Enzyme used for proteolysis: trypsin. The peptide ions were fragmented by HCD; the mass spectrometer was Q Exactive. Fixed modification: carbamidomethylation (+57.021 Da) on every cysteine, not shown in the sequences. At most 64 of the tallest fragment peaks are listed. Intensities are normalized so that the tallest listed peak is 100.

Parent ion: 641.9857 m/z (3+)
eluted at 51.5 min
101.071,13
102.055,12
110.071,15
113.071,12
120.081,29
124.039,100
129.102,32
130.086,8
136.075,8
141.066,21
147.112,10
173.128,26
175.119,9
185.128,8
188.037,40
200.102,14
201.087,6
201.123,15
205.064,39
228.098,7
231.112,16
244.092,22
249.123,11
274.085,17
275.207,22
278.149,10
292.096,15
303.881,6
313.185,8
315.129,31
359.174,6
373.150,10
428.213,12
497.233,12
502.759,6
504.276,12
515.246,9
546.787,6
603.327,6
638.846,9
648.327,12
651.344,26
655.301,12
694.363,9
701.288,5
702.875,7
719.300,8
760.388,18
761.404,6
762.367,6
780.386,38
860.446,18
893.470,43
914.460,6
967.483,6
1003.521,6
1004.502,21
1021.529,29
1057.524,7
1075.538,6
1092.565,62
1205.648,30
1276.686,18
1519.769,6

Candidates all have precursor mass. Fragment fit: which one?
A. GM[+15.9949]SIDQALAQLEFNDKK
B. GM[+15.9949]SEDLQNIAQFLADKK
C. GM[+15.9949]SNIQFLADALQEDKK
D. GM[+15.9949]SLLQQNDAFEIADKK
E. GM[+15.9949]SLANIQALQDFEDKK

It's A: GM[+15.9949]SIDQALAQLEFNDKK. Matched b and y ions stand at 20 for A, 5 for B, 5 for C, 7 for D and 7 for E.

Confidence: confident
Identified fragments: 101.07 = imm Q, 102.06 = imm E, 120.08 = imm F, 129.10 = y1-H2O, 130.09 = y1-NH3, 141.07 = b2-CH4SO, 147.11 = y1, 173.13 = int(SI-CO), 185.13 = int(AL), 200.10 = int(QA), 201.12 = int(SI), 205.06 = b2, 228.10 = b3-CH4SO, 244.09 = int(DQ), 274.09 = b3-H2O, 275.21 = y2, 292.10 = b3, 313.19 = int(QAL), 315.13 = int(DQA), 428.21 = int(IDQA), 502.76 = y8-NH3 2+, 504.28 = y4, 546.79 = y9 2+, 603.33 = y10 2+, 638.85 = y11 2+, 651.34 = y5, 655.30 = b7-CH4SO, 694.36 = y12-NH3 2+, 701.29 = b7-H2O, 702.88 = y12 2+, 719.30 = b7, 760.39 = y13 2+, 780.39 = y6, 860.45 = y15 2+, 893.47 = y7, 967.48 = b10-CH4SO, 1003.52 = y8-H2O, 1004.50 = y8-NH3, 1021.53 = y8, 1075.54 = y9-NH3, 1092.57 = y9, 1205.65 = y10, 1276.69 = y11, 1519.77 = y13